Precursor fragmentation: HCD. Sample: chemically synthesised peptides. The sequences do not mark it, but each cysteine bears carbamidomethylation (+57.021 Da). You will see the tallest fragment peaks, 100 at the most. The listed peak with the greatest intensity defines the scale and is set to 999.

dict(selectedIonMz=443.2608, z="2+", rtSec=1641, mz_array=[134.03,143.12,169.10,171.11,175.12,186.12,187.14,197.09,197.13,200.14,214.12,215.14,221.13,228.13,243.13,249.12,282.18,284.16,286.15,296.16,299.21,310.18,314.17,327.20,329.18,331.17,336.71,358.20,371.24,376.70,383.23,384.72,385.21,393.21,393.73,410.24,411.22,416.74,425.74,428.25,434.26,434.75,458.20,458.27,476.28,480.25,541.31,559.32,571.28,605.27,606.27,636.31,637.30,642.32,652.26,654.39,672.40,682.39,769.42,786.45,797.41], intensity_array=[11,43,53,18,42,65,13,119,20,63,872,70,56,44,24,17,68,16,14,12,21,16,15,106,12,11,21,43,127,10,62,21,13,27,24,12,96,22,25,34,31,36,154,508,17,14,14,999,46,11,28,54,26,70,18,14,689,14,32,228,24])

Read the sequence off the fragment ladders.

The precursor has m/z 443.2608 and charge 2+, which gives a neutral mass of 884.507 Da.

For the y series, read from the C-terminus and start from water plus a proton (19.018):
y1 175.12: +156.10 = R
y3 371.24: +196.12 = possibly P + V (order not shown)
y4 458.27: +87.03 = S
y5 559.32: +101.05 = T
y6 672.40: +113.08 = L/I
y7 786.45: +114.05 = N
Taking the last y ion from MH+ leaves 99.06 = V

b series read N-terminus first; origin at a proton (1.007):
b2 214.12: +213.11 = possibly G + R, or N + V (order not shown)
b3 327.20: +113.08 = L/I
b4 428.25: +101.05 = T

So far the sequence reads VNLTS[gap 196.12]R, with masses in place of the unread parts. Each L may be isoleucine.

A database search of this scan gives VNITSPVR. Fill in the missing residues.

PV weighs 196.121, for the gap of 196.12.
Its calculated mass is 884.508 Da, and the precursor gives 884.507.

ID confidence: almost certain, 99%
Peak identities: y(1) 175.12; a(2) 186.12; internal-IT-CO 187.14; b(2)-NH3 197.09; internal-PV 197.13; internal-NI-CO 200.14; b(2) 214.12; internal-IT 215.14; y(4)-NH3 2+ 221.13; internal-NI 228.13; internal-SPV 284.16; a(3) 299.21; b(3)-NH3 310.18; b(3) 327.20; internal-NIT 329.18; y(6) 2+ 336.71; y(3) 371.24; y(7)-H2O 2+ 384.72; y(7)-NH3 2+ 385.21; y(7) 2+ 393.73; b(4)-H2O 410.24; b(4)-NH3 411.22; b(4) 428.25; prec-H2O 2+ 434.26; prec-NH3 2+ 434.75; y(4) 458.27; y(5)-H2O 541.31; y(5) 559.32; y(6)-H2O 654.39; y(6) 672.40; y(7)-NH3 769.42; y(7) 786.45